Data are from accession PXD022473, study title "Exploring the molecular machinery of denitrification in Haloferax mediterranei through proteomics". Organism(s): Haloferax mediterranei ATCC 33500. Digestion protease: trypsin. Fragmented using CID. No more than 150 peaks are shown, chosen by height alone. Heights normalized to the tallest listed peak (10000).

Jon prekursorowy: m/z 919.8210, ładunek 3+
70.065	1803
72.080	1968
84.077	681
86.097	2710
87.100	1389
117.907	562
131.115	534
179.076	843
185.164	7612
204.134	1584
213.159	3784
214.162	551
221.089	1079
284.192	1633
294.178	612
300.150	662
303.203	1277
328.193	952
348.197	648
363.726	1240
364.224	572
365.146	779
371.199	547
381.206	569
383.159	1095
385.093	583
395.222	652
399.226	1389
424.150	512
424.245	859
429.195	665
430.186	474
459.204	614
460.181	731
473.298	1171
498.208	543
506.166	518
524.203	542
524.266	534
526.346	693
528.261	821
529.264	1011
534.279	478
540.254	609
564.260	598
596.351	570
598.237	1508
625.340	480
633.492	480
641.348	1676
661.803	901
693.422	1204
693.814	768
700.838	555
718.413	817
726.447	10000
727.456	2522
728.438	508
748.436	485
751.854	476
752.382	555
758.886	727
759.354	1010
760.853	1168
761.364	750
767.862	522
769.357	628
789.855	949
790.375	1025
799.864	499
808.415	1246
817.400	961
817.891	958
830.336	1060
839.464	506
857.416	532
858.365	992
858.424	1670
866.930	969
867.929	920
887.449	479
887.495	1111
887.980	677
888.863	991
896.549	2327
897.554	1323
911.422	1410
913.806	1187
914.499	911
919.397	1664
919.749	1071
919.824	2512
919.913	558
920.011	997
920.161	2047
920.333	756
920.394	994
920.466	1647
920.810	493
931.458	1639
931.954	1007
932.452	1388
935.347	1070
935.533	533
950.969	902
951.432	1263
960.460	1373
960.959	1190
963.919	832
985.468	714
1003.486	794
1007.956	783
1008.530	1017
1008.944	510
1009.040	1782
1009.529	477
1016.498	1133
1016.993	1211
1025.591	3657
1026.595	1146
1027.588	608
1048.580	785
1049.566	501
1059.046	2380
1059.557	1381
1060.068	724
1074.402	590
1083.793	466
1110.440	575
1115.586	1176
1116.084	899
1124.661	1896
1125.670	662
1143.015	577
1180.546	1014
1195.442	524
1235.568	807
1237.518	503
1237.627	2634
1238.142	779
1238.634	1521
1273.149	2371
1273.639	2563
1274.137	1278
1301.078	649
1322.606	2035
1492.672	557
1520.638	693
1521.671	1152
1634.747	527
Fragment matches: 726.447 is y8 | 185.164 is a2 | 213.159 is b2 | 1025.591 is y11 | 86.097 is imm. L/I | 1237.627 is y24++ | 727.456 is y8 isotope | 1059.046 is y21++ | 1273.149 is y25++ | 896.549 is y10 | 1322.606 is b12 | 72.080 is imm. V | 1124.661 is y12 | 70.065 is imm. P | 1009.040 is y20++ isotope | 641.348 is b6 | 284.192 is b3 | 204.134 is y2 | 399.226 is b4 | 897.554 is y10 isotope | 303.203 is y3 | 363.726 is y8++ | 913.806 is p-H2O+++ | 1115.586 is y22++ | 473.298 is y5 | 1026.595 is y11 isotope | 1008.530 is y20++ | 1116.084 is y22++ isotope | 528.261 is b5 | 718.413 is y15++ | 1235.568 is b11 | 985.468 is b9 | 429.195 is internal LADE | 1125.670 is y12 isotope | 459.204 is internal DELT | 364.224 is y8++ isotope | 381.206 is b4-H2O | 214.162 is b2 isotope | 857.416 is b8
Suggested sequence: VLADELTDQLDSPTLVEGLPGVGLVGK and a sodium ion in place of a proton (+21.982 Da), position not fixed by the fragments - high
Protein's organism: Haloferax mediterranei